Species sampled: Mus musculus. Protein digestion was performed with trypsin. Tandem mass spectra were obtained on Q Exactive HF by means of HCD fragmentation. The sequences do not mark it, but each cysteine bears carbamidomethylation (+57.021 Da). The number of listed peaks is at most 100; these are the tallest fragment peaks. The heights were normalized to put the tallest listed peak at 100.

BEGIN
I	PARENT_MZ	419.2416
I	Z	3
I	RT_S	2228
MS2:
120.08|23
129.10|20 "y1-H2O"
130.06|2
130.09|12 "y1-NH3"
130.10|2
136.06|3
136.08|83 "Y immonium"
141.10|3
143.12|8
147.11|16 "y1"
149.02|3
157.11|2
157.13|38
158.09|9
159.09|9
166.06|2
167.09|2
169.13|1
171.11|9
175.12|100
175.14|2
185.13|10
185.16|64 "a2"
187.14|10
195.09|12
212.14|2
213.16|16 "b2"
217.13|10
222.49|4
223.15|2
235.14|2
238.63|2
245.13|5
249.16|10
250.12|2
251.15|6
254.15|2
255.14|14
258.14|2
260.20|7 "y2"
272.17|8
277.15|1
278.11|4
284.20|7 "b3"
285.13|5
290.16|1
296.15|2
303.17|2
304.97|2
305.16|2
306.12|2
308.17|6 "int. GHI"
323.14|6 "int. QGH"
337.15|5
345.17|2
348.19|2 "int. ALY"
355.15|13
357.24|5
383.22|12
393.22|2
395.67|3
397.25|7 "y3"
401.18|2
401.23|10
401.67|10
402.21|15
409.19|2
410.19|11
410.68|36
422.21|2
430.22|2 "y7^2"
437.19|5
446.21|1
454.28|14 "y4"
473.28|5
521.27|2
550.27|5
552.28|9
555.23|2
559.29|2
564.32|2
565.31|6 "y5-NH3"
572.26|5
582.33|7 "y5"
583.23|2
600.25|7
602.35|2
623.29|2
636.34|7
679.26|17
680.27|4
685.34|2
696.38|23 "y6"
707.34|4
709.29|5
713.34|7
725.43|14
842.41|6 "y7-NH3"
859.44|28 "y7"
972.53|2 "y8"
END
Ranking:
1. LVALYNQGHIK (0.99)
Modified residues: none
Formula: C58H94N16O15
Matched intensity: 37%
Cleavages seen: 9 of 10
Protein: Synaptic vesicle membrane protein VAT-1 homolog (Vat1, Q62465)
Residues: 358-368
Species: Mus musculus
Stretches of unproven order: L1-V2